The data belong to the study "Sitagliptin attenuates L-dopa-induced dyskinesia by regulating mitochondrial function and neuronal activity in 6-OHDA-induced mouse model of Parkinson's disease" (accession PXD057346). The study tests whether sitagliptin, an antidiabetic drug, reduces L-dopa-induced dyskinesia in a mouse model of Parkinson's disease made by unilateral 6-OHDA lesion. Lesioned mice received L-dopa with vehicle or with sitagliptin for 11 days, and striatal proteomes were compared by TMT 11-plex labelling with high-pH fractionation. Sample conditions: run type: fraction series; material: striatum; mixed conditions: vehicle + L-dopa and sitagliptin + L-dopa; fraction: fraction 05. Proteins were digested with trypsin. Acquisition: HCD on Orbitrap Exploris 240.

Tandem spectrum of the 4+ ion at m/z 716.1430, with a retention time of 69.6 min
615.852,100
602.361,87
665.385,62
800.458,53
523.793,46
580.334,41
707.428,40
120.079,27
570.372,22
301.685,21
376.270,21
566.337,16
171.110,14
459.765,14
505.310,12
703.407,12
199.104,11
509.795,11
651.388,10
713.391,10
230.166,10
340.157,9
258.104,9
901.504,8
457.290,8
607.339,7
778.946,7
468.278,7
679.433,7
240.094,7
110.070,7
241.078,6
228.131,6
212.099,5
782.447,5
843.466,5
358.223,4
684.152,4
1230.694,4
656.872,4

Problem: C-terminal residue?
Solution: It is lysine (K).

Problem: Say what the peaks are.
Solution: y1 +K(+229.16) 376.270, y2 +E 505.310, y3 +P 602.361, y3^2 301.685, y4 +T 703.407, y5 +P 800.458, y6 +T 901.504, b1 +(+229.16)-Q 358.223, b2 +V 457.290, b3 +I 570.372, b4 +H 707.428, b6^2 +PN 459.765, b7^2 +Q 523.793, b8^2 +I 580.334, b9 +A 1230.694, b9^2 615.852, b10^2 +V 665.385, b12^2 +VQ 778.946, b13^2 +E 843.466, y5-H2O 782.447, b9-NH3^2 607.339, b10-NH3^2 656.872, a4 679.433, int(AV) 171.110, int(TP) 199.104, int(PN) 212.099, int(VQ) 228.131, int(QE-H2O) 240.094, int(QE) 258.104, int(PNQ) 340.157, immonium H 110.070, immonium F 120.079, cleaved tag 230.166

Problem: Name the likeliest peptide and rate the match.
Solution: {"(+229.16)-QVIHPNQIAVVQEQFTPTPEK(+229.16)": "near certain"}

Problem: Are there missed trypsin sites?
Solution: No.

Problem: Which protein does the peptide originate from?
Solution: Citramalyl-CoA lyase, mitochondrial (Clybl, Q8R4N0), residues 268 to 288.

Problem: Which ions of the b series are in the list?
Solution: b1, b2, b3, b4, b6, b7, b8, b9, b10, b12 and b13.